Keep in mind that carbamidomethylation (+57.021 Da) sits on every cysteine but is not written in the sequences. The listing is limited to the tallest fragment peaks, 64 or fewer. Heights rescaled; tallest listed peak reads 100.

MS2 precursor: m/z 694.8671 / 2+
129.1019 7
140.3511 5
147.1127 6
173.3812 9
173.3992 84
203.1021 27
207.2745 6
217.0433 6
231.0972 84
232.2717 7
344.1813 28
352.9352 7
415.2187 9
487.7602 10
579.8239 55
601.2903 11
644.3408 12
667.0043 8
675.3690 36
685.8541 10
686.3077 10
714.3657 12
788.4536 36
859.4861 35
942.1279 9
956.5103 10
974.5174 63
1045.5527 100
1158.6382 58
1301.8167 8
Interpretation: TEIADAIAEQ(+0.98)AKK [strong, 90%]
PTMs: deamidation on Q10
Elemental formula: C59H101N15O23
Calculated monoisotopic mass: 1387.7195 Da
Mass error: +0.1 ppm
Bond coverage: 8 of 12
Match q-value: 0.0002
Protein match: L-lysine--8-amino-7-oxononanoate transaminase (bioK2, A0A0D8FS89)
Location: 54-66
Precursor neutral mass: 1387.720 Da
Fragment assignments:
y1-H2O: 129.1019
y1: 147.1127
a2: 203.1021
b2: 231.0972
b3: 344.1813
b4: 415.2187
y9^2+: 487.7602
y11^2+: 579.8239
b6: 601.2903
y12^2+: 644.3408
y6: 675.3690
precursor-H2O^2+: 685.8541
b7: 714.3657
y7: 788.4536
y8: 859.4861
y9-H2O: 956.5103
y9: 974.5174
y10: 1045.5527
y11: 1158.6382

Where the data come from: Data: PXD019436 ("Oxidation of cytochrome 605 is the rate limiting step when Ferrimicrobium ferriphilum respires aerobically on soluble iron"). The sample is from Ferrimicrobium acidiphilum DSM 19497. Sample conditions: run type: fraction series; strain: DSM 19497; material: cells; fraction: basic reverse phase fraction 04. Protein digestion was performed with trypsin. Instrument: Orbitrap Fusion (fragmentation by HCD).